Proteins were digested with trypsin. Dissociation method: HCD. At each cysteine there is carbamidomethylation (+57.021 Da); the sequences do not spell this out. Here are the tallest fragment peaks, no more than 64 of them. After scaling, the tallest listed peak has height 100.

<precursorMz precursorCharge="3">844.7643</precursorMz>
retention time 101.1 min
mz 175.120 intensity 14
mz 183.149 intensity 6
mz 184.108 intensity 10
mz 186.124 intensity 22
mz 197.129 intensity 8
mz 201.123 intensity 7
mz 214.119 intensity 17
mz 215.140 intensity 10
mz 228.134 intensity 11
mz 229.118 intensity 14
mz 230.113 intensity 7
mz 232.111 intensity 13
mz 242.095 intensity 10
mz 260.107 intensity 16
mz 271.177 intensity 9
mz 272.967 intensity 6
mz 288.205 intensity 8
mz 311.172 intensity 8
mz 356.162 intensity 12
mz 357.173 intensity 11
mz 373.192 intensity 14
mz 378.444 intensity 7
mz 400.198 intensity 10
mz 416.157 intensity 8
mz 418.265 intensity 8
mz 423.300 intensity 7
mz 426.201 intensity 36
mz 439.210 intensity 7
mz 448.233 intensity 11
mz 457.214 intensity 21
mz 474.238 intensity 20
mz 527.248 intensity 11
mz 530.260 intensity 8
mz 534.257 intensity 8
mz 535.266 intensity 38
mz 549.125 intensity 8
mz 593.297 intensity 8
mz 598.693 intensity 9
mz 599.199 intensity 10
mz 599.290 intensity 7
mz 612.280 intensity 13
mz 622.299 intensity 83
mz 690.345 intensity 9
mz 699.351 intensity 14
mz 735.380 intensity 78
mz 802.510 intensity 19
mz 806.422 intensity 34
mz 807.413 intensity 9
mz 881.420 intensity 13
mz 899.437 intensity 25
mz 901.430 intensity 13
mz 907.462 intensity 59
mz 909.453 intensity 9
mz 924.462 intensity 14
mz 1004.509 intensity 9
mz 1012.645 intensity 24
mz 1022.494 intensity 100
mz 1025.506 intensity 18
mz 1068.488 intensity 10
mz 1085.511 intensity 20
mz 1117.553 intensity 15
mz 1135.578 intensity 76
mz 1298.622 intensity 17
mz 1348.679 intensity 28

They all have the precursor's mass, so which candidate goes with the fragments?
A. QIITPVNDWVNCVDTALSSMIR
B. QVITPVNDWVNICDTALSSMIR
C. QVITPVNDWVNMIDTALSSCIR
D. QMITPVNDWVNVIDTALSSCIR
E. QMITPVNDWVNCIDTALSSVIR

D, which is QMITPVNDWVNVIDTALSSCIR. A count of matched b and y ions gives 3 for A, 4 for B, 11 for C, 17 for D and 9 for E.

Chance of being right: 0.90
Annotation: 175.120 y1 | 186.124 int(VN-28) | 197.129 int(PV) | 201.123 int(LS) | 214.119 int(VN) | 215.140 int(IT) | 229.118 int(ID) | 232.111 a2 | 242.095 b2-18 | 260.107 b2 | 271.177 y2-17 | 288.205 y2 | 311.172 int(PVN) | 356.162 b3-17 | 373.192 b3 | 400.198 int(WVN) | 416.157 int(NDW) | 426.201 int(PVND) | 448.233 y3 | 457.214 b4-17 | 474.238 b4 | 535.266 y4 | 612.280 int(PVNDW) | 622.299 y5 | 735.380 y6 | 806.422 y7 | 881.420 b8-18 | 899.437 b8 | 907.462 y8 | 1022.494 y9 | 1068.488 b9-17 | 1085.511 b9 | 1135.578 y10 | 1298.622 b11 | 1348.679 y12